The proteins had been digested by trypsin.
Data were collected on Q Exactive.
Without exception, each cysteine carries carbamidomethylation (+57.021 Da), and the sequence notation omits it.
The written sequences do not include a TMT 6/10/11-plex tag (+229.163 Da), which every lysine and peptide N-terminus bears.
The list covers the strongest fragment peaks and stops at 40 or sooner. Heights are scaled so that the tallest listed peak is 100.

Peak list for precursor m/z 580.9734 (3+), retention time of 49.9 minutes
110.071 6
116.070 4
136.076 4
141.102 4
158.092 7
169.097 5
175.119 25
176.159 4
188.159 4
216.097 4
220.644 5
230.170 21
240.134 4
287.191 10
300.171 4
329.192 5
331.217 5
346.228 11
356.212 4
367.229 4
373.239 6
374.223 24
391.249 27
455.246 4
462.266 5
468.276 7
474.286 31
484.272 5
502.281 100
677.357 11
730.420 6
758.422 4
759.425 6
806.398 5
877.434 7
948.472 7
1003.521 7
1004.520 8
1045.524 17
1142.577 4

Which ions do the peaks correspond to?
y1 at 175.119 | y4 at 462.266 | y6 at 677.357 | y7 at 806.398 | y8 at 877.434 | y9 at 948.472 | y10 at 1045.524 | y11 at 1142.577 | b1 at 287.191 | b2 at 374.223 | b3 at 502.281 | y1-NH3 at 158.092 | b2-H2O at 356.212 | b3-H2O at 484.272 | a2 at 346.228 | a3 at 474.286 | internal-PA-CO at 141.102 | internal-PA at 169.097 | internal-SQ at 216.097 | internal-PAA at 240.134 | tag ion at 230.170

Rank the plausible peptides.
{"GSQPPPAAESQSSLR": "near certain, 99%"}

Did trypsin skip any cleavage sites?
None.

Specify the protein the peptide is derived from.
Band 4.1-like protein 2 (EPB41L2, O43491), residues 46 to 60.